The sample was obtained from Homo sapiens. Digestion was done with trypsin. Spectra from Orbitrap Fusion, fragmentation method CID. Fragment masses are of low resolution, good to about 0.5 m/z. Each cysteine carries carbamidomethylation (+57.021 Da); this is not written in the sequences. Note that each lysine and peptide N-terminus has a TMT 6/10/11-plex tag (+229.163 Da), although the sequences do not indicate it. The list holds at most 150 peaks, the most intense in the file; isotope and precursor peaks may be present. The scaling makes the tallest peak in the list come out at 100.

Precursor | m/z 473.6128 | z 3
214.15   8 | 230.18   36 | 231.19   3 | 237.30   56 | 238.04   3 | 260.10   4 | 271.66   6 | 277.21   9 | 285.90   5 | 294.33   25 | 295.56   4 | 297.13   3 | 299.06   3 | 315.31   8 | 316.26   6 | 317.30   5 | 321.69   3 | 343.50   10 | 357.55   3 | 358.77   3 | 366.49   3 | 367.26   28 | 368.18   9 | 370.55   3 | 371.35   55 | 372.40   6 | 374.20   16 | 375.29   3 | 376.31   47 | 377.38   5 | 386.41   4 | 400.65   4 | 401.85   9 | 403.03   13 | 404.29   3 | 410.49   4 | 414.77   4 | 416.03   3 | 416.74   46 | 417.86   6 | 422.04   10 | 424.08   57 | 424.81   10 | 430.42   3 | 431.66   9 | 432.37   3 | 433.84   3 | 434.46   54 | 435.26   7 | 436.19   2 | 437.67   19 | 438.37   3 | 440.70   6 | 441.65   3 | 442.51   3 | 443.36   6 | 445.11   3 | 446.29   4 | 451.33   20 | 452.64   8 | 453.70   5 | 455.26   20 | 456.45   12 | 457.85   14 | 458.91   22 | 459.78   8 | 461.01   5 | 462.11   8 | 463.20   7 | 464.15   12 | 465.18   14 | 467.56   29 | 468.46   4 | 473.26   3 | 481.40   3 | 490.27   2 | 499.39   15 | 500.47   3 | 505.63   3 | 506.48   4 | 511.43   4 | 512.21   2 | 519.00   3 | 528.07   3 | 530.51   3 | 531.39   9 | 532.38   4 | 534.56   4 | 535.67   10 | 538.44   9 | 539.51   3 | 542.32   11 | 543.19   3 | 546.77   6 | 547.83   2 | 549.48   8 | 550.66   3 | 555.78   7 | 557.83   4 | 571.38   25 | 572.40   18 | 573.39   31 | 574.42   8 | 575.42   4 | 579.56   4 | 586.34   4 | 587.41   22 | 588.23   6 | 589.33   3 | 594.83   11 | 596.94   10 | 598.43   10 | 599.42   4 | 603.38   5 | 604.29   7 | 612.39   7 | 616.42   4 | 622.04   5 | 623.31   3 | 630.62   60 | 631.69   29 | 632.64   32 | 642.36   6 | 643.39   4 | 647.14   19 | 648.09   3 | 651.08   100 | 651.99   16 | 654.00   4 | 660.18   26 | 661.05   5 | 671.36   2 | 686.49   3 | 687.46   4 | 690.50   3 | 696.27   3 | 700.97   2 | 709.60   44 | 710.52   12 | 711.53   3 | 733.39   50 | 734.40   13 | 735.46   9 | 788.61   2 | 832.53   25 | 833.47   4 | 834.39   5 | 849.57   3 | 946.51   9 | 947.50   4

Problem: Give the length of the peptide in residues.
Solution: 8 residues long.

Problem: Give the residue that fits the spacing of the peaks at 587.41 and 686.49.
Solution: Delta = 99.08; match: valine (V) (residue mass 99.07).

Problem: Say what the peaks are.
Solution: y2^2+ at 237.30 | y3^2+ at 294.33 | b4^2+ at 367.26 | y1 at 376.31 | y1 isotope at 377.38 | b5^2+ at 416.74 | y5^2+ at 424.08 | b3 at 573.39 | b3 isotope at 574.42 | y3 at 587.41 | y3 isotope at 588.23 | y4 at 686.49 | b4 at 733.39 | b4 isotope at 734.40 | b5 at 832.53 | b5 isotope at 833.47 | b6 at 946.51 | b6 isotope at 947.50

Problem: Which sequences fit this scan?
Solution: MIVCVNPK [0.90]

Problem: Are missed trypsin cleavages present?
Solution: No missed sites.

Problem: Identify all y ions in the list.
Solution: y1, y2, y3, y4 and y5.

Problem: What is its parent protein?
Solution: Kinesin-like protein KIF23 (KIF23, Q02241), residues 409 to 416.

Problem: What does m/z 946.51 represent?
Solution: m/z 946.51 = b6; the first 6 residues (MIVCVN), charge 1+.